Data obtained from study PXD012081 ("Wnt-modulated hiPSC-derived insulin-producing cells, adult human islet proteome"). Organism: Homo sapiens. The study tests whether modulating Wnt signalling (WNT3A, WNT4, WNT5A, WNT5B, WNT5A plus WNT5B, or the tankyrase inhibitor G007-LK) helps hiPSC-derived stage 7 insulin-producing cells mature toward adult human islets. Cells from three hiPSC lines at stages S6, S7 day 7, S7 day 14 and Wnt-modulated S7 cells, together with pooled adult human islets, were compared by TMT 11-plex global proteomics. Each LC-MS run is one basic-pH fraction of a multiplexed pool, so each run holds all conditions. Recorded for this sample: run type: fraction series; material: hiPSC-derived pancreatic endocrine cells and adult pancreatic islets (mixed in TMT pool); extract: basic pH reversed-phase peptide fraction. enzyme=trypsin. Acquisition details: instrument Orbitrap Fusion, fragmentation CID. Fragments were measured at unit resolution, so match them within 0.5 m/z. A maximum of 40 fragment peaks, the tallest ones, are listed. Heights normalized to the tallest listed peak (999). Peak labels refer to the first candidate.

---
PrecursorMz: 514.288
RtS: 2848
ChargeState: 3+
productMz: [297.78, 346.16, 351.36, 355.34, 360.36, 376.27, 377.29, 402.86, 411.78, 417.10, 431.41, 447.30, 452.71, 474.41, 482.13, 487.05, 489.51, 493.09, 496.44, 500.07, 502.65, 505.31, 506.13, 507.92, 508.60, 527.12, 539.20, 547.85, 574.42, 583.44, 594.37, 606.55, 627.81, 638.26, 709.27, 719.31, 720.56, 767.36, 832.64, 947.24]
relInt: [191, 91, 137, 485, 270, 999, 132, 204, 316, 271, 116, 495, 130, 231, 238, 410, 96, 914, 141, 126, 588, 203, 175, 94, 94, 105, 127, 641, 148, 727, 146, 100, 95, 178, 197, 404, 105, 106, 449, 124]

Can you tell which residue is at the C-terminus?
The residue is lysine (K).

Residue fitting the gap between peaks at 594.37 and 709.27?
Gap of 114.90 observed, consistent with residue mass 115.03 for aspartate (D).

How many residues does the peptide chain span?
Length: 9 residues.

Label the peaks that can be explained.
y3(2+) at 297.78, b4-18(2+) at 351.36, y4(2+) at 355.34, b4(2+) at 360.36, y1 at 376.27, y1 M+1 at 377.29, y5-18(2+) at 402.86, y5(2+) at 411.78, y2 at 447.30, b6(2+) at 474.41, b2 at 505.31, precursor-18(3+) at 508.60, b7(2+) at 547.85, b8-18(2+) at 574.42, b8(2+) at 583.44, y3 at 594.37, y4 at 709.27, b4 at 719.31

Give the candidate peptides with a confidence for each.
(tmt)-QM(ox)TLLDM(ox)AK(tmt)
Reliability: confident, 99%

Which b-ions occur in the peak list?
b2, b4, b6, b7 and b8.